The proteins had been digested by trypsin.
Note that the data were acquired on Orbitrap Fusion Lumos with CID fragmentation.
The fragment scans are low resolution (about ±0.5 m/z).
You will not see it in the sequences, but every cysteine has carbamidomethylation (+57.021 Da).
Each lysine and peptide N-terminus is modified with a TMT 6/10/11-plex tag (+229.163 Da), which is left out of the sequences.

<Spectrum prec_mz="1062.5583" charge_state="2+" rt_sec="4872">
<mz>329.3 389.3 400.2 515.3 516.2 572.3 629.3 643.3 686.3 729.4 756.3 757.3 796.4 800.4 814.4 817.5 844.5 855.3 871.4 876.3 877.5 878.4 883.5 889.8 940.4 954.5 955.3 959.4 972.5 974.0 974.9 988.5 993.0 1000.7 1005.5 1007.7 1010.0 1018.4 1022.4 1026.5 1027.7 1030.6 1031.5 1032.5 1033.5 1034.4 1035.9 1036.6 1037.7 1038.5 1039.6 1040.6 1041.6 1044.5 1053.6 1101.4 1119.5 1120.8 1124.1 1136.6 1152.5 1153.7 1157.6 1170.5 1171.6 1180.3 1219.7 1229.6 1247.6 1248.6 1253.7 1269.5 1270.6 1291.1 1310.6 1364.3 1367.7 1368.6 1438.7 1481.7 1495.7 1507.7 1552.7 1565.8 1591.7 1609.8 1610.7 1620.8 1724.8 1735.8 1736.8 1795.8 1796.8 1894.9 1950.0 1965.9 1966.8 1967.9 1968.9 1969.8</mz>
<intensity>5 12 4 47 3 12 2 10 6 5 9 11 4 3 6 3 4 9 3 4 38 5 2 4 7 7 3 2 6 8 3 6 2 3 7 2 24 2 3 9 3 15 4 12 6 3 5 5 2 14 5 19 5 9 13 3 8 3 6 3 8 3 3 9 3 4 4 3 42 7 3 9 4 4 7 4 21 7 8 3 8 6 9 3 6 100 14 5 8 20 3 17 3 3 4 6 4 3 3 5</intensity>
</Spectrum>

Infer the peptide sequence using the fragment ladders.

Precursor (2+) at m/z 1062.5583: neutral mass 2123.102 Da.

y ions: C-terminus first, starting mass water plus a proton (19.018):
y ion 389.3: +370.3 = a gap, not read here
y ion 877.5: +488.2 = a gap that fits K(+229.16) + M (order open)
y ion 1005.5: +128.0 = Q
y ion 1152.5: +147.0 = F
y ion 1253.7: +101.2 = T
y ion 1310.6: +56.9 = G
y ion 1367.7: +57.1 = G
y ion 1438.7: +71.0 = A
y ion 1495.7: +57.0 = G
y ion 1552.7: +57.0 = G
y ion 1609.8: +57.1 = G
y ion 1724.8: +115.0 = D
y ion 1795.8: +71.0 = A
From the final y ion to the full peptide (MH+): 328.3 = V with the terminal +229.16

b series read N-terminus first; origin at a proton (1.007):
b1 329.3: +328.3 = V with the terminal +229.16
b2 400.2: +70.9 = A
b3 515.3: +115.1 = D
b4 572.3: +57.0 = G
b5 629.3: +57.0 = G
b6 686.3: +57.0 = G
b7 757.3: +71.0 = A
b8 814.4: +57.1 = G
b9 871.4: +57.0 = G
b10 972.5: +101.1 = T
b11 1119.5: +147.0 = F
b12 1247.6: +128.1 = Q
b14 1507.7: +260.1 = a gap that fits E + M, or F + L/I, or L/I + M(+15.99), or P + Y (order open)
b15 1620.8: +113.1 = L/I
b16 1735.8: +115.0 = D
b18 1950.0: +214.2 = a gap that fits D + V, or L/I + T (order open)
Final b -> MH+ less water: 156.1 = R

That gives VADGGGAGGTFQ(260.1 Da)LD(214.2 Da)R; these steps do not settle the rest. Each L may be isoleucine.

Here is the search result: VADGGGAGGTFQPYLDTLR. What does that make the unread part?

260.1: PY, 260.116 by calculation
214.2: TL, 214.132 by calculation
Total: 2123.085 Da calculated, 2123.102 Da from the precursor.

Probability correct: 0.99
Labelled peaks: 389.3 (y3); 877.5 (y7); 1005.5 (y8); 1152.5 (y9); 1253.7 (y10); 1310.6 (y11); 1367.7 (y12); 1438.7 (y13); 1495.7 (y14); 1552.7 (y15); 1609.8 (y16); 1724.8 (y17); 1795.8 (y18); 329.3 (b1); 400.2 (b2); 515.3 (b3); 572.3 (b4); 629.3 (b5); 686.3 (b6); 757.3 (b7); 814.4 (b8); 871.4 (b9); 972.5 (b10); 1119.5 (b11); 1247.6 (b12); 1507.7 (b14); 1620.8 (b15); 1735.8 (b16); 1950.0 (b18); 988.5 (y8-NH3); 1591.7 (y16-H2O); 796.4 (b8-H2O); 954.5 (b10-H2O); 1229.6 (b12-H2O); 729.4 (a7); 1053.6 (parent-H2O²⁺); 516.2 (b3 13C); 878.4 (y7 13C); 1153.7 (y9 13C); 1248.6 (b12 13C); 1368.6 (y12 13C); 1610.7 (y16 13C); 1736.8 (b16 13C); 1796.8 (y18 13C)